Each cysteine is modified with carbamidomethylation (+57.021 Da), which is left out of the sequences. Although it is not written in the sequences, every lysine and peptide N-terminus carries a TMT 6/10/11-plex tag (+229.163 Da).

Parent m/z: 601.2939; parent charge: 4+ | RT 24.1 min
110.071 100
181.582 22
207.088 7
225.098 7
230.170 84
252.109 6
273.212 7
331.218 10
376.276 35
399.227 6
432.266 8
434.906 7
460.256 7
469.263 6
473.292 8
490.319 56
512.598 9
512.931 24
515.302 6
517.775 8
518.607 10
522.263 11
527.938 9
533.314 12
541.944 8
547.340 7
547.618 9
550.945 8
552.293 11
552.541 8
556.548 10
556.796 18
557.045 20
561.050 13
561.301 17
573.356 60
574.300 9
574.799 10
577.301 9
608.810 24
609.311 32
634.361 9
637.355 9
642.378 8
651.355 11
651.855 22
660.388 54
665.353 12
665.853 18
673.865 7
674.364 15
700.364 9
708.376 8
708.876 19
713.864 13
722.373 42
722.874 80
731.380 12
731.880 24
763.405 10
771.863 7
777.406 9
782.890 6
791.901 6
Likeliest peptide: TTTTERNNS[Phospho]INHSM[Oxidation]NK (high)
Mods: phosphorylation on S9 and oxidation on M14
Chemical formula: C88[13C]8H163N28[15N]2O37PS
Protein match: Uncharacterized protein (PF3D7_0108300, Q8I259)
Location: 1653-1668
Protein's organism: Plasmodium falciparum
Assignments:
110.07,imm. H
230.17,whole tag
331.22,b1
376.28,y1
432.27,b2
460.26,b6^2
473.29,y2-NH3
490.32,y2
515.30,b3-H2O
533.31,b3
573.36,y3-CH4SO
574.30,b8^2
574.80,b8^2 13C
608.81,b9-H3PO4^2
609.31,b9-H3PO4^2 13C
634.36,b4
637.36,y3
660.39,y4-CH4SO
665.35,b10-H3PO4^2
665.85,b10-H3PO4^2 13C
722.37,b11-H3PO4^2
763.41,b5

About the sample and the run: Material from Plasmodium falciparum 3D7 was analysed. Recorded for this sample: strain: 3D7 DiCre PP7-HA:loxP; material: schizonts (saponin-lysed parasite pellet); medium: RPMI 1640 with Albumax II in human erythrocytes; extract: SMOAC phosphopeptide enrichment, basic reversed-phase fractionation; tmt channels: vehicle (DMSO) vs rapamycin-induced PP7 disruption, 5 each; fraction: fraction 4. Peptides were produced with trypsin as the protease. Spectra were acquired by HCD fragmentation; the instrument was Orbitrap Eclipse.